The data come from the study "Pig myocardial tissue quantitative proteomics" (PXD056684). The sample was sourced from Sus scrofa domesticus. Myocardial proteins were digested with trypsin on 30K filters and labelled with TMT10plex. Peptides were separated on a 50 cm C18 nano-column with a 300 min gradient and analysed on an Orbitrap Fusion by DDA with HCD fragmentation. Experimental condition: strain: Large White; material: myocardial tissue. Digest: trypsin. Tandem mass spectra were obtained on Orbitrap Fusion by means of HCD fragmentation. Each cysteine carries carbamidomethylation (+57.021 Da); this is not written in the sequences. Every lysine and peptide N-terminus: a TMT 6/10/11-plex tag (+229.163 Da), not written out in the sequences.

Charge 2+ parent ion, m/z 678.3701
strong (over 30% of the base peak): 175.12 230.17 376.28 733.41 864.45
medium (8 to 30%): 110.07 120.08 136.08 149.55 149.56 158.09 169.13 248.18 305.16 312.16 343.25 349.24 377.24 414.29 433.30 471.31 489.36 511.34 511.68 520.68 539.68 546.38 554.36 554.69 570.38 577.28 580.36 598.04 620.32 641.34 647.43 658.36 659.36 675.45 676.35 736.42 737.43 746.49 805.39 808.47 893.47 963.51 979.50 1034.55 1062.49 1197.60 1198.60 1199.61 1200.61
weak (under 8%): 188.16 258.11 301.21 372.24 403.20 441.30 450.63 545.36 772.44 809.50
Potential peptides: {"FNELMVAFR": "confident, 99%"}
Elemental formula: C60[13C]4H99N14[15N]O15S
Theoretical neutral mass: 1354.7270 Da
Precursor mass error: -1.0 ppm
Cleavages seen: 7 of 8
Observed mass: 1354.726 Da
Order taken from the database: N2-E3
Interpreted peaks: tag ion at 230.17; y(1) at 175.12; b(5) at 864.45; b(4) at 733.41; b(3) at 620.32; immonium F at 120.08; b(6) at 963.51; y(6) at 736.42; y(2)-NH3 at 305.16; y(1)-NH3 at 158.09; y(8) at 979.50; b(7) at 1034.55; a(1) at 349.24; b(1) at 377.24